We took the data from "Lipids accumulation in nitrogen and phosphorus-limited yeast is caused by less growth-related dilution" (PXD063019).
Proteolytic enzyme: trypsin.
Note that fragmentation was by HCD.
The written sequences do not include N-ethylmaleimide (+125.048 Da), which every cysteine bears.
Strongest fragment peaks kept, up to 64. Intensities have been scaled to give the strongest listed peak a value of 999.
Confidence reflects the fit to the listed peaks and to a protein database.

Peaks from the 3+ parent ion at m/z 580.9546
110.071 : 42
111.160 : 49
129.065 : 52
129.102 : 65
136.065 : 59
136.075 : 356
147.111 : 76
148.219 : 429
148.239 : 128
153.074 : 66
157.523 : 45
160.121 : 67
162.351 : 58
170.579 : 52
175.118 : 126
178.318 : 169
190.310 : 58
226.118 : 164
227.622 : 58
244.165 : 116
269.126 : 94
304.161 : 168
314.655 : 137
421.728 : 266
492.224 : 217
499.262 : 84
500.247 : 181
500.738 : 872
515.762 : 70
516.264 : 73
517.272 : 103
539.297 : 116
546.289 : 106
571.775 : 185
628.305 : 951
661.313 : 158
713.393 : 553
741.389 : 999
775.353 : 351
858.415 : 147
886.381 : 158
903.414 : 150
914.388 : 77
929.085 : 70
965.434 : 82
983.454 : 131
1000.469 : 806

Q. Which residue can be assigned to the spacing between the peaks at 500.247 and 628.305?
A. The residue matching the gap of 128.058 is glutamine (Q), residue mass 128.059.

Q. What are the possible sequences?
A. ERDVQLPQNDSNTPK
How sure: high

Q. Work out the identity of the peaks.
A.
ion	m/z
y1	147.111
y2	244.165
y5	546.289
y6	661.313
y7	775.353
y8	903.414
y9	1000.469
y9++	500.738
b4	500.247
b5	628.305
b5++	314.655
b6	741.389
y1-H2O	129.102
y8-NH3	886.381
y9-NH3++	492.224
b2-NH3	269.126
a6	713.393
PQ internal	226.118
RDVQ internal	499.262

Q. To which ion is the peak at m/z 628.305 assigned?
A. m/z: 628.305 | Ion: b5 | Description: the first 5 residues (ERDVQ), charge 1+

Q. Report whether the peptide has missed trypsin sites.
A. n = 1; after R2.